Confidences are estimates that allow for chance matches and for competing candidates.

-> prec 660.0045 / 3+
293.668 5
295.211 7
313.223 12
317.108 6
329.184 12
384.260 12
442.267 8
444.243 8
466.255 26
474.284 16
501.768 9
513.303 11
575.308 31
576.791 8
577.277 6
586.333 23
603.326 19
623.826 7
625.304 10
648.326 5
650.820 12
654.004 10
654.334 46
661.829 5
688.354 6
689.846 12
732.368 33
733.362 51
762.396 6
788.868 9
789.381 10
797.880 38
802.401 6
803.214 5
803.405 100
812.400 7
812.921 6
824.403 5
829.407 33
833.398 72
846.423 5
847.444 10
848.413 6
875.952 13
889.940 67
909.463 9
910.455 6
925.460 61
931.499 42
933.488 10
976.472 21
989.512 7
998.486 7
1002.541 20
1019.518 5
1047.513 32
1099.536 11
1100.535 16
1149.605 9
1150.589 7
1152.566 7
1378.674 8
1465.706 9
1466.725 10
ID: KALAESGGDFAKAEEWLR [0.99]
Error: -2.0 ppm | Intensity explained: 77% | Backbone bonds with an ion: 14 of 17 | Source protein: Elongation factor Ts (tsf, Q1D1I0) | Protein positions: 25-42 | Observed mass: 1976.992 Da | Order not fixed by the main ion series: G8-D9, W16-R18
Fragment ions: y3 474.284; y4 603.326; y5 732.368; y6 803.405; y7 931.499; y7²⁺ 466.255; y8 1002.541; y8²⁺ 501.768; y9 1149.605; y9²⁺ 575.308; y12 1378.674; y12²⁺ 689.846; y13 1465.706; y13²⁺ 733.362; y14²⁺ 797.880; y15²⁺ 833.398; y16²⁺ 889.940; y17²⁺ 925.460; b3 313.223; b4 384.260; b5 513.303; b7²⁺ 329.184; b9 829.407; b10 976.472; b11 1047.513; b13²⁺ 623.826; b14²⁺ 688.354; y14-H2O²⁺ 788.868; b3-H2O 295.211; a11 1019.518; p-H2O³⁺ 654.004; p-NH3³⁺ 654.334; p²⁺ 989.512; int SGGD 317.108

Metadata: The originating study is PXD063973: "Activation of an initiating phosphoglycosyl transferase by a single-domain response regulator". Organism(s): Myxococcus xanthus DK 1622. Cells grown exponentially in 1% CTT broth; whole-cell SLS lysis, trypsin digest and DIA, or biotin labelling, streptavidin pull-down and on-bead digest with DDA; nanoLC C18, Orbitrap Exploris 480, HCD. Cleaved with trypsin. Precursors were fragmented using HCD; instrument: Orbitrap Exploris 480.